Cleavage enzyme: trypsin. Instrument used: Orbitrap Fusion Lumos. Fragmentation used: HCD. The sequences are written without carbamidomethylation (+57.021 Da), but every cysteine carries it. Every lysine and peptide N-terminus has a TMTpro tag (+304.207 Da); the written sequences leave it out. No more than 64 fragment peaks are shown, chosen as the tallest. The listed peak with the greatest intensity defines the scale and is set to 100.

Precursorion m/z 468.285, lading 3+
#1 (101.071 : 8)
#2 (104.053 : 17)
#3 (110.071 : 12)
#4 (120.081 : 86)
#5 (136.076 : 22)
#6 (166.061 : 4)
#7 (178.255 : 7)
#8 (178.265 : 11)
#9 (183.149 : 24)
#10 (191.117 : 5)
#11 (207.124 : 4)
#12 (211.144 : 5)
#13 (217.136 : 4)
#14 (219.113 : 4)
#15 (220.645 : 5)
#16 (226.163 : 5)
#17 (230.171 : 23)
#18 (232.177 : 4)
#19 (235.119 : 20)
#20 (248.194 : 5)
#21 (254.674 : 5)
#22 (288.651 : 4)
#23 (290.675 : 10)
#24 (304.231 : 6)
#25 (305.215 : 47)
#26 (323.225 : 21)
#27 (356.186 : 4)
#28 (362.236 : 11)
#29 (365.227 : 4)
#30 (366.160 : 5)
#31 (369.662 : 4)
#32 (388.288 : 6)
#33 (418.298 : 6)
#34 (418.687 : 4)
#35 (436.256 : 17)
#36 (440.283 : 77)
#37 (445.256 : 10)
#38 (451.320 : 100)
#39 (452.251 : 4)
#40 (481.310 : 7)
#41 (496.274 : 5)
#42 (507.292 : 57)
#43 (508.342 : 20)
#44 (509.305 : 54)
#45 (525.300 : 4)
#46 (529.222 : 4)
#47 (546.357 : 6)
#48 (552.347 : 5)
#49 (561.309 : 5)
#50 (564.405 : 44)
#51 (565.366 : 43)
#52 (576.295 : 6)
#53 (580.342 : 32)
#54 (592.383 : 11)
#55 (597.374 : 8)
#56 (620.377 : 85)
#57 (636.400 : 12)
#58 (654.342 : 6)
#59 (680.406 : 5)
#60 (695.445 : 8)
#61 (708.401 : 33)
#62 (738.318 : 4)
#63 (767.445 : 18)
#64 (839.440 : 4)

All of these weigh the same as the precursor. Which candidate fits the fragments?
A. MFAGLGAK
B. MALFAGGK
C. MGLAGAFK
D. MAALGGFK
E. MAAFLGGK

Answer: B
Per candidate, the matched b and y ions number 3 for A, 10 for B, 3 for C, 4 for D and 7 for E.

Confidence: 99%
Annotated peaks: 104.053 [imm(M)], 120.081 [imm(F)], 191.117 [internal FA-CO], 219.113 [internal FA], 226.163 [y1++], 254.674 [y2++], 305.215 [cleaved tag], 436.256 [b1], 451.320 [y1], 507.292 [b2], 508.342 [y2], 565.366 [y3], 592.383 [a3], 620.377 [b3], 636.400 [y4], 767.445 [b4]